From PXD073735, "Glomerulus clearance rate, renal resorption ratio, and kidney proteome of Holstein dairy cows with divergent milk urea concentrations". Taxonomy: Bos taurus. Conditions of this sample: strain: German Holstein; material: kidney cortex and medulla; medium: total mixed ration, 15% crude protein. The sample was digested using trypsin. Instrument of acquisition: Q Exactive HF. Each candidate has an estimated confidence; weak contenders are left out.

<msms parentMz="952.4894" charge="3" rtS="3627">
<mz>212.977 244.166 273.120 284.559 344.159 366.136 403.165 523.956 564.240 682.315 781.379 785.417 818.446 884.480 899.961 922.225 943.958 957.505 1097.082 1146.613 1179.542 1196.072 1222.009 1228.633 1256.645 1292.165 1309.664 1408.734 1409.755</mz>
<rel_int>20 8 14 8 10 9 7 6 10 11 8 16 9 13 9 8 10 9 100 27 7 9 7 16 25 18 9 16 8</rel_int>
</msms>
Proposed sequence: SGQAGYVPGNILAETRLEDVPQEQGVK (prob. 0.90)
Chemical formula: C123H199N35O43 | Monoisotopic mass: 2854.4461 Da | Intensity explained: 59% | Species: Bos taurus | Residues the ladder does not order: S1-Q3, G5-Y6, P8-A13, E14-D19, P21-K27
Fragment assignments:
* 273.120 = b3
* 344.159 = b4
* 564.240 = b6
* 785.417 = y7
* 884.480 = y8
* 1097.082 = y20++
* 1146.613 = y21++
* 1228.633 = b13
* 1256.645 = y23++
* 1292.165 = y24++